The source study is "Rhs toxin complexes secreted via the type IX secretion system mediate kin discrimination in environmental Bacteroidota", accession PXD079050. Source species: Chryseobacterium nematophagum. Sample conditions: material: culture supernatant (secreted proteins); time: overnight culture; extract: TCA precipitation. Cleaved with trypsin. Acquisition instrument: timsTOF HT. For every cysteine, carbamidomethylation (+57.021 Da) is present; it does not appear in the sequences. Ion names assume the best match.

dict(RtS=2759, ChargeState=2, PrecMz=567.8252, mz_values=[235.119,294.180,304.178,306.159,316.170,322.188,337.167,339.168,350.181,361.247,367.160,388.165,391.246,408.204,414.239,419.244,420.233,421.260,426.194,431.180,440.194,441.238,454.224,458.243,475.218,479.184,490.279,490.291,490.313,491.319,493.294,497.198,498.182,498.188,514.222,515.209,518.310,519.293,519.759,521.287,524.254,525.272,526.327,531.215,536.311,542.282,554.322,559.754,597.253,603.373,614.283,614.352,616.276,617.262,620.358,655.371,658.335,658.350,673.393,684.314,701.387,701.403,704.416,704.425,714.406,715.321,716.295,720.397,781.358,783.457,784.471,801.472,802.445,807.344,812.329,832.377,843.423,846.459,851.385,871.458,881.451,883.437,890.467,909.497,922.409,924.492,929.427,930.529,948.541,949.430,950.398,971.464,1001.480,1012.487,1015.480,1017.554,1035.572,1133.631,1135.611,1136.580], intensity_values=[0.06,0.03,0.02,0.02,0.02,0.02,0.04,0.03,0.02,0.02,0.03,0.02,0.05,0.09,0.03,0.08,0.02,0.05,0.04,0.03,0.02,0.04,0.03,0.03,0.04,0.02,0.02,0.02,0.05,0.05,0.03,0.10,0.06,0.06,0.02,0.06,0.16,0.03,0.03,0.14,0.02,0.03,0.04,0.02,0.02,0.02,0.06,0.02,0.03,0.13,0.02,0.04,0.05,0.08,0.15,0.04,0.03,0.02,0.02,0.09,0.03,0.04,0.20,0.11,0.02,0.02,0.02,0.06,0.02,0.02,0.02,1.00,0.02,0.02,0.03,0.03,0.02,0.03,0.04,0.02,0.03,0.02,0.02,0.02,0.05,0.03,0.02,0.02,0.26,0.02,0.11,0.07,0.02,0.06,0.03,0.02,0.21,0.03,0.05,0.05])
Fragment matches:
y3 +LTK 361.247
y4 +E 490.291
y5 +L 603.373
y6 +T 704.416
y7 +P 801.472
y8 +F 948.541
y9 +S 1035.572
y7-H2O 783.457
y8-H2O 930.529
y9-H2O 1017.554
b3-H2O 316.170
internal PTLE 441.238
internal PTLEL 554.322
internal PTLELT 655.371
Plausible peptides:
  VSFPTLELTK (confidence 0.99)
Modifications: none
Calculated mass: 1133.6332 Da
Cleavages seen: 7 of 9
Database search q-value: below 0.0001
Measured neutral mass: 1133.636 Da
Stretches of unproven order: L8-K10